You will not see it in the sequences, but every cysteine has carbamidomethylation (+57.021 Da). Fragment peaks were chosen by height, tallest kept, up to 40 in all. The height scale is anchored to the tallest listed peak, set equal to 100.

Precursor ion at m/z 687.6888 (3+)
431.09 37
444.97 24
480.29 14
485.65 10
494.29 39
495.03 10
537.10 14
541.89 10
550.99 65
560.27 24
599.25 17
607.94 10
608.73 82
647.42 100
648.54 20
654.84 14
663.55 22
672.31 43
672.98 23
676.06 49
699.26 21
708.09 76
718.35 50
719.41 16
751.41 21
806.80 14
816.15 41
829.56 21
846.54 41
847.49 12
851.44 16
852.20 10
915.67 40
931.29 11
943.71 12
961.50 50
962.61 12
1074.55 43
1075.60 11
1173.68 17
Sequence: VTAHKDHVVLDQASEAQGR, very high
Modifications: none
Formula: C86H141N29O30
Calculated mass: 2060.0399 Da
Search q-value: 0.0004
Fragment matches:
647.42,y6
608.73,b11++
708.09,b13++
550.99,b10++
961.50,y9
718.35,y7
672.31,b12++
1074.55,y10
816.15,b15++
846.54,y8
915.67,b17++
494.29,b9++
431.09,y4
444.97,b8++
560.27,y5
663.55,b12-H2O++
751.41,b14++
648.54,y6 13C
1173.68,y11
851.44,b16++
719.41,y7 13C
654.84,y18+++
847.49,y8 13C
962.61,y9 13C
1075.60,y10 13C
931.29,y17++
541.89,b10-H2O++

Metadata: Species in the dataset: Acetobacterium wieringae and Anaerotignum neopropionicum DSM 3847. Sample details: strain: Acetobacterium wieringae strain JM + Anaerotignum neopropionicum DSM 3847; material: cell pellet; treatment: carbon monoxide with 20 mM acetate; medium: basal medium with 1 mM formate, 0.1 g/L yeast extract, 20 mM acetate, CO/N2/CO2 (50:30:20) headspace; time: day 15; extract: SDS lysate, in-gel trypsin digest; fraction: gel slice 2. Enzymatic digestion was performed using trypsin. The instrument in this experiment was LTQ Orbitrap; ions were fragmented by CID. Expect fragment mass errors of up to 0.5 m/z.